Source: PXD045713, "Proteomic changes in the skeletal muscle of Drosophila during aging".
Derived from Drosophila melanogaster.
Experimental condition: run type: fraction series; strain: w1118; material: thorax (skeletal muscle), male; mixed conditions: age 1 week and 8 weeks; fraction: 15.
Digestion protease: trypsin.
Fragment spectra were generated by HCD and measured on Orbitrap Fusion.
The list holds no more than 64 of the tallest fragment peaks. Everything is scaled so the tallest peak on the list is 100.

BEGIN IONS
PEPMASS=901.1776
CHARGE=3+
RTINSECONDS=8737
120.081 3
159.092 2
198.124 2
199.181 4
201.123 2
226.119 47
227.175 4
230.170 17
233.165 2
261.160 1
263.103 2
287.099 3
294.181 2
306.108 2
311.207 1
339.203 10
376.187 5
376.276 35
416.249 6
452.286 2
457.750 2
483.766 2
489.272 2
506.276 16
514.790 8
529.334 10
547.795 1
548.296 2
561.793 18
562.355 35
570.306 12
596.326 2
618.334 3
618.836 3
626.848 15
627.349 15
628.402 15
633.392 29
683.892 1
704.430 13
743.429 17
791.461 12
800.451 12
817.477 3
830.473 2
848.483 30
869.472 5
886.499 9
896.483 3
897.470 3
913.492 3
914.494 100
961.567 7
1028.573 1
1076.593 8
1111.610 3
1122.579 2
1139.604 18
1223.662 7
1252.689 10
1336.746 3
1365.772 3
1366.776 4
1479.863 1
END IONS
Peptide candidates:
1) [TMT6plex]-WLVDGNPQLILFDIGSAAWK[TMT6plex], secure
PTMs: a TMT 6/10/11-plex tag on the N-terminus and a TMT 6/10/11-plex tag on K20
Molecular formula: C123[13C]8H199N27[15N]2O32
Theoretical neutral mass: 2700.5045 Da
Error: +2.4 ppm
From protein: Glycogen [starch] synthase (Glys, Q9VFC8)
Protein's organism: Drosophila melanogaster
Measured neutral mass: 2700.511 Da
Order not shown by the fragments: P7-Q8
Assignments: immonium F at 120.08; immonium W at 159.09; int. PQ-CO at 198.12; int. LI-CO at 199.18; int. PQ at 226.12; int. LI at 227.18; whole tag at 230.17; int. LF-CO at 233.17; int. LF at 261.16; int. FD at 263.10; int. DGN at 287.10; int. PQL at 339.20; int. LFD at 376.19; y1 at 376.28; b1 at 416.25; int. PQLI at 452.29; int. ILFD at 489.27; b2 at 529.33; y2 at 562.36; b3 at 628.40; y3 at 633.39; y4 at 704.43; b4 at 743.43; y5 at 791.46; b5 at 800.45; y6-H2O at 830.47; y6 at 848.48; a6 at 886.50; b6-H2O at 896.48; b6-NH3 at 897.47; b6 at 914.49; y7 at 961.57; y8 at 1076.59; a8 at 1111.61; b8-NH3 at 1122.58; b8 at 1139.60; y9 at 1223.66; b9 at 1252.69; y10 at 1336.75; b10 at 1365.77; b10 13C at 1366.78